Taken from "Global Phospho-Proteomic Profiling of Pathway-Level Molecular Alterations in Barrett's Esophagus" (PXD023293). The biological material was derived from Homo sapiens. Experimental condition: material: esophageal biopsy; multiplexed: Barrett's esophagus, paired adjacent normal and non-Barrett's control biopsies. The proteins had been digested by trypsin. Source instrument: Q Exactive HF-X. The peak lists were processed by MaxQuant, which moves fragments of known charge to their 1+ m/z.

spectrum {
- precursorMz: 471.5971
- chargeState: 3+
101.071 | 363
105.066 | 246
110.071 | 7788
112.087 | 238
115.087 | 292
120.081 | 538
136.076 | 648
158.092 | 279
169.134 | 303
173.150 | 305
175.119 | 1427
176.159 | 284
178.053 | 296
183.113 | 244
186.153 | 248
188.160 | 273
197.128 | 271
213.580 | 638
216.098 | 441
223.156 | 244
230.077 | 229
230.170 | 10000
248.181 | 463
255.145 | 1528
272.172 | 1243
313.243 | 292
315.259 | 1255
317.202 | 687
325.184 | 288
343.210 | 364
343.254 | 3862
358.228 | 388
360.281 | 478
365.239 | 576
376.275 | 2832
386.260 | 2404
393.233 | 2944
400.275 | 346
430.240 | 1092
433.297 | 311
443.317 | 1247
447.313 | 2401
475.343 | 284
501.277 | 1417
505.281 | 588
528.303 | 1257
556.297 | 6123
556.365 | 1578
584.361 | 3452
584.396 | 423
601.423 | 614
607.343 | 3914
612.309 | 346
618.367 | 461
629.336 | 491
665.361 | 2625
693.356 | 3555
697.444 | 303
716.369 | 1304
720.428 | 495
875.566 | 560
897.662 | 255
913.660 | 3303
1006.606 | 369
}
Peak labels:
376.28,y1
447.31,y2
607.34,y3
720.43,y4
393.23,b1
556.30,b2
693.36,b3
365.24,a1
528.30,a2
665.36,a3
110.07,H immonium
136.08,Y immonium
230.17,cleaved tag
Top candidate: (tmt)-YYHIC(cam)AK(tmt)
Conf.: firm, 99%
PTMs: a TMT 6/10/11-plex tag on the N-terminus, carbamidomethylation on C5 and a TMT 6/10/11-plex tag on K7
Chemical formula: C60[13C]8H103N13[15N]2O15S
Error: +0.5 ppm
Intensity explained: 54%
Bond coverage: 6 of 6
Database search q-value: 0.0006
Source protein: DNA methyltransferase 1-associated protein 1 (DMAP1, Q9NPF5)
Location: 195-201
Measured neutral mass: 1411.769 Da
Order taken from the database: none